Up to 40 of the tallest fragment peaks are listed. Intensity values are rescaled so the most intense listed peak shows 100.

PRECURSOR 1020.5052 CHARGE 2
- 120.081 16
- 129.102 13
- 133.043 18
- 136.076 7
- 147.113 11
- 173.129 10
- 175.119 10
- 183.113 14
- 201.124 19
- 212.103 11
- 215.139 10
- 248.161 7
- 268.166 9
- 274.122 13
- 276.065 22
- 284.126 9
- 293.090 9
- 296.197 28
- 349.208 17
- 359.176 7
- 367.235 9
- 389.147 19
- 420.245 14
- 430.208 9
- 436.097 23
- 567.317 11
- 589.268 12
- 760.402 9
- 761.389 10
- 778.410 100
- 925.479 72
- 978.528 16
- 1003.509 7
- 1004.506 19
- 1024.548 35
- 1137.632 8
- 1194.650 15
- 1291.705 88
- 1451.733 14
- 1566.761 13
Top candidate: VTLC[+57.0215]DC[+57.0215]PGLVFPNFATTK
Confidence in the match: confident
Modified residues: carbamidomethylation on C4 and carbamidomethylation on C6
Matched intensity: 89%
Cleavages seen: 14 of 17
Neutral mass: 2038.996 Da
Residues whose order the peaks leave open: V1-T2, L3-C4, P12-N13
Ion assignments: 120.081 -> imm F, 129.102 -> y1-H2O, 133.043 -> imm C(cam), 147.113 -> y1, 173.129 -> a2, 183.113 -> b2-H2O, 201.124 -> b2, 212.103 -> int PN, 215.139 -> int TL, 248.161 -> y2, 268.166 -> int PGL, 274.122 -> int LC[+57.0215], 276.065 -> int C[+57.0215]D, 296.197 -> b3-H2O, 349.208 -> y3, 367.235 -> int PGLV, 389.147 -> int LC[+57.0215]D, 420.245 -> y4, 430.208 -> int PNFA, 436.097 -> int C[+57.0215]DC[+57.0215], 567.317 -> y5, 589.268 -> b5, 760.402 -> y7-H2O, 761.389 -> y7-NH3, 778.410 -> y7, 925.479 -> y8, 1024.548 -> y9, 1137.632 -> y10, 1194.650 -> y11, 1291.705 -> y12, 1451.733 -> y13, 1566.761 -> y14

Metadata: The sample analysed here came from Sporothrix sp. The digestion used trypsin. The instrument was Orbitrap Exploris 480, and the fragmentation method was HCD.